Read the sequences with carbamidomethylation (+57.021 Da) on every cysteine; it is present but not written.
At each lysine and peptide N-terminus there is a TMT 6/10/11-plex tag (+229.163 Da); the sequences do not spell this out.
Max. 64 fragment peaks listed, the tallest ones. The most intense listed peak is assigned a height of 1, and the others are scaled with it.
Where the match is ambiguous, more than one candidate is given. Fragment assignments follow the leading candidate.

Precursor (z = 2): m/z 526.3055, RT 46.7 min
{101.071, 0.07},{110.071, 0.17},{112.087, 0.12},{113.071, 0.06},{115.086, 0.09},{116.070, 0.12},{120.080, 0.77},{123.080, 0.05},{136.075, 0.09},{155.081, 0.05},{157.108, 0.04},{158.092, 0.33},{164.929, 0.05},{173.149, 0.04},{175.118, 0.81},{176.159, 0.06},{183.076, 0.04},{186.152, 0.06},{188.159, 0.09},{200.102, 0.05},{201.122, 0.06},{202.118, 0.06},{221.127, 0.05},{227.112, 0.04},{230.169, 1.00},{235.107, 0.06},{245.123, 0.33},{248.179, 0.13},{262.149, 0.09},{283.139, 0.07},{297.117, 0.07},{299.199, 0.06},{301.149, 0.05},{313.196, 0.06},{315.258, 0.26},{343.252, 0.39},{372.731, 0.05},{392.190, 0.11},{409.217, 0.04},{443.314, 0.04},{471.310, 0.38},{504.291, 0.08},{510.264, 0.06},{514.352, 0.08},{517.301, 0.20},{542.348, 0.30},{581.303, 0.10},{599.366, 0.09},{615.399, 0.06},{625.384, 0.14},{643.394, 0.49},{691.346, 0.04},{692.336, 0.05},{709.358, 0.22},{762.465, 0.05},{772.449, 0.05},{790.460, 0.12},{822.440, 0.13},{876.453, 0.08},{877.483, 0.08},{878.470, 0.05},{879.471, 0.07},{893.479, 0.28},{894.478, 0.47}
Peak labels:
- Q immonium, 101.07
- R-NH3 immonium, 112.09
- F immonium, 120.08
- y(1)-H2O, 157.11
- y(1)-NH3, 158.09
- y(1), 175.12
- internal-QA, 200.10
- whole tag, 230.17
- internal-FS, 235.11
- y(2)-NH3, 245.12
- y(2), 262.15
- internal-QAT-H2O, 283.14
- internal-QAT, 301.15
- a(1), 315.26
- b(1), 343.25
- y(3)-NH3, 392.19
- y(3), 409.22
- a(2), 443.31
- b(2), 471.31
- y(4), 510.26
- a(3), 514.35
- precursor-H2O^2, 517.30
- b(3), 542.35
- y(5), 581.30
- a(4), 615.40
- b(4)-H2O, 625.38
- b(4), 643.39
- y(6)-H2O, 691.35
- y(6)-NH3, 692.34
- y(6), 709.36
- a(5), 762.47
- b(5)-H2O, 772.45
- b(5), 790.46
Best candidate: LQATFSR, 0.99
Elemental formula: C44[13C]4H79N12[15N]O13
Mass error: -5.7 ppm
Matched intensity: 71%
Bond coverage: 6 of 6
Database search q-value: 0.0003
Species: Mus musculus
Precursor neutral mass: 1050.596 Da

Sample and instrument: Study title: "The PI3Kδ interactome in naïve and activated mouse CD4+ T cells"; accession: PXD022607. This sample is of Mus musculus origin. The sample: material: CD4+ T cell blasts; extract: streptavidin affinity purification; mixed: p110δ-AviTag vs control pull-down, unstimulated vs TCR-stimulated. Digestion was done with trypsin. Acquired on Q Exactive Plus with HCD.